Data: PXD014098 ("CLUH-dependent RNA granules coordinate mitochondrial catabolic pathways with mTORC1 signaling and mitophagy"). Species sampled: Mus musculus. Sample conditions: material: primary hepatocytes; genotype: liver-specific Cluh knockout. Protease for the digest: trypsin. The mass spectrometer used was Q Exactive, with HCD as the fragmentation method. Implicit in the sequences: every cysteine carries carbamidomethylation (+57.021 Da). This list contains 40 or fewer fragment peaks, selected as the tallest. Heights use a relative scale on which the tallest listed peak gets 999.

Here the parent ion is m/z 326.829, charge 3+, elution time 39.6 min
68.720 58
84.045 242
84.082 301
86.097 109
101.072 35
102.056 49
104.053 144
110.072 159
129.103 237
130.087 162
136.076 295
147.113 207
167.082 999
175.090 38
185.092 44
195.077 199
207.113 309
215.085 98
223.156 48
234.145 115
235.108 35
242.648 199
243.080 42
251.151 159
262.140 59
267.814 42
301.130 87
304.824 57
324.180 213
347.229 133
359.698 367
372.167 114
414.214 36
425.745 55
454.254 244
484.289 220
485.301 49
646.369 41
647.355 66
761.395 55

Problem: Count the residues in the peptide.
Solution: A total of 8 residues.

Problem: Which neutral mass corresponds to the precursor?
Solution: The m/z less the proton mass (1.00728), all multiplied by 3, is 977.465 Da.

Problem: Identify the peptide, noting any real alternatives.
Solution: EMAYHLSK
ID confidence: 0.99
Not ruled out: none

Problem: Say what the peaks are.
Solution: y1 = 147.113, y2 = 234.145, y3 = 347.229, y4 = 484.289, y4++ = 242.648, y5 = 647.355, y5++ = 324.180, y6++ = 359.698, y1-H2O = 129.103, y1-NH3 = 130.087, b2-H2O = 243.080, a1 = 102.056, internal-AY-CO = 207.113, internal-HL-CO = 223.156, internal-AY = 235.108, internal-HL = 251.151, internal-YH = 301.130, internal-AYH = 372.167, internal-YHL = 414.214, Imm-E-H2O = 84.045, Imm-K-NH3 = 84.082, Imm-L/I = 86.097, Imm-M = 104.053, Imm-H = 110.072, Imm-Y = 136.076

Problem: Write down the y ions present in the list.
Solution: y1, y2, y3, y4, y5 and y6.

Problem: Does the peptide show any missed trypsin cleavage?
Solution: Count: 0.

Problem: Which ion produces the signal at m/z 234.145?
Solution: The ion y2 accounts for m/z 234.145: the last 2 residues (SK), charge 1+.